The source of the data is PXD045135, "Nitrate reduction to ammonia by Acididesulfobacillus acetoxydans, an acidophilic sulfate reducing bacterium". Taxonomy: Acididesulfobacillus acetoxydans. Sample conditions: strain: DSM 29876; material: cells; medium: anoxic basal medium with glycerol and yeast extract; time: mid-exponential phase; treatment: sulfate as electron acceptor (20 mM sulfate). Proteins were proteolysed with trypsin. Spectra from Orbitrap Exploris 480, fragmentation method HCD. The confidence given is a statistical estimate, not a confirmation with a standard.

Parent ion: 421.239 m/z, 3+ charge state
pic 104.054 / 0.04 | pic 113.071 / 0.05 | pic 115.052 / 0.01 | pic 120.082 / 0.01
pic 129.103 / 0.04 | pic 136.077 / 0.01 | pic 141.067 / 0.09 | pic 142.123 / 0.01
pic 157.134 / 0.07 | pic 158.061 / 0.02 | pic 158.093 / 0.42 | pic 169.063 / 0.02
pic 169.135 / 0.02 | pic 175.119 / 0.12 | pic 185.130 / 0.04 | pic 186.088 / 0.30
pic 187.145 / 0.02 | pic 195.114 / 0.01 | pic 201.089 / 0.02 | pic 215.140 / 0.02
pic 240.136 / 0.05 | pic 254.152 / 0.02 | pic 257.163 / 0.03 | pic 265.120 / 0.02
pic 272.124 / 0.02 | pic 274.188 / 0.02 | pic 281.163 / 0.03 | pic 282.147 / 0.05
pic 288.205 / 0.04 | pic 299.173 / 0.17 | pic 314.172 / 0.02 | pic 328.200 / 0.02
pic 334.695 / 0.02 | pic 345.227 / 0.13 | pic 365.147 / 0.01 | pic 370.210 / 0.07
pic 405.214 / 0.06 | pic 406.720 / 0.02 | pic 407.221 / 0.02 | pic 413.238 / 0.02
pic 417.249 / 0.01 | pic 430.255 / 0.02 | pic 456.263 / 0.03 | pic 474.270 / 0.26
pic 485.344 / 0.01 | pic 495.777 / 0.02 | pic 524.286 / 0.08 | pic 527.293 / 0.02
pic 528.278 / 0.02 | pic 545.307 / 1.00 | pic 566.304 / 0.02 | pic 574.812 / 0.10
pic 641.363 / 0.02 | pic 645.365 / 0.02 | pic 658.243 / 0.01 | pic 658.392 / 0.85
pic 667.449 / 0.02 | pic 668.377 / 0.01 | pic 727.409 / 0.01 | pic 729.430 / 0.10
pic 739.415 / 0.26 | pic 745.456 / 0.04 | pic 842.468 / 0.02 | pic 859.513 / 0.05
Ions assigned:
M immonium 104.054
y1-NH3 158.093
y1 175.119
a2 187.145
b2 215.140
b3-H2O 254.152
y2 288.205
y3 417.249
y7 2+ 430.255
y8 2+ 495.777
y9 2+ 524.286
y10-NH3 2+ 566.304
y10 2+ 574.812
y6 745.456
y7-NH3 842.468
y7 859.513
Putative peptide: ITGMNSLKELR (99%)
Modified residues: none
Share of listed intensity explained: 20%
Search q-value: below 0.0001
Source protein: Uncharacterized protein (DEACI_1047, A0A8S0WM92)
Protein positions: 47-57
Precursor neutral mass: 1260.695 Da